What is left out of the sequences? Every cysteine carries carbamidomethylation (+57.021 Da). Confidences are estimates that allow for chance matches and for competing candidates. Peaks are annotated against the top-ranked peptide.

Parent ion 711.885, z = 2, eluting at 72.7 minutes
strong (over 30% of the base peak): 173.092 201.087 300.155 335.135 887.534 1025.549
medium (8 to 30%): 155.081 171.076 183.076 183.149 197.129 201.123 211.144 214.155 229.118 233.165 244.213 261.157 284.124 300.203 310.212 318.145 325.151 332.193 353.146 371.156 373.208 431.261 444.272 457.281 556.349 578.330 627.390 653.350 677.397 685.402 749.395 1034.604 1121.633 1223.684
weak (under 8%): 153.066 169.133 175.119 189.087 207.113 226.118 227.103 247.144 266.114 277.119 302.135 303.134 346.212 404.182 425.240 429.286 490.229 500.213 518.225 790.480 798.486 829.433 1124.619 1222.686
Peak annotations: internal TS-H2O = 171.076, a2 = 173.092, b2-H2O = 183.076, internal PI-CO = 183.149, internal TS = 189.087, b2 = 201.087, internal PI = 211.144, internal VF = 247.144, y2 = 261.157, b3-H2O = 284.124, b3 = 302.135, internal PIV = 310.212, y3 = 332.193, internal VFV = 346.212, b4-H2O = 371.156, y4 = 431.261, y8^2 = 444.272, internal FPIV = 457.281, b5-H2O = 518.225, internal PIVFV = 556.349, y5 = 578.330, internal PIVFVA = 627.390, y6 = 677.397, y7 = 790.480, y8 = 887.534, y9 = 1034.604, y10 = 1121.633, y11 = 1222.686
Candidates, best first:
1. EATSFPIVFVANK 99%
PTMs: none
Cleavages seen: 10 of 12
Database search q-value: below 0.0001
Precursor neutral mass: 1421.755 Da

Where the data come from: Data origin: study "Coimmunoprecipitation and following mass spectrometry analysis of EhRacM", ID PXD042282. Species of origin: Entamoeba histolytica HM-1:IMSS. The enzyme used for digestion was trypsin. Source instrument: Orbitrap Fusion Lumos.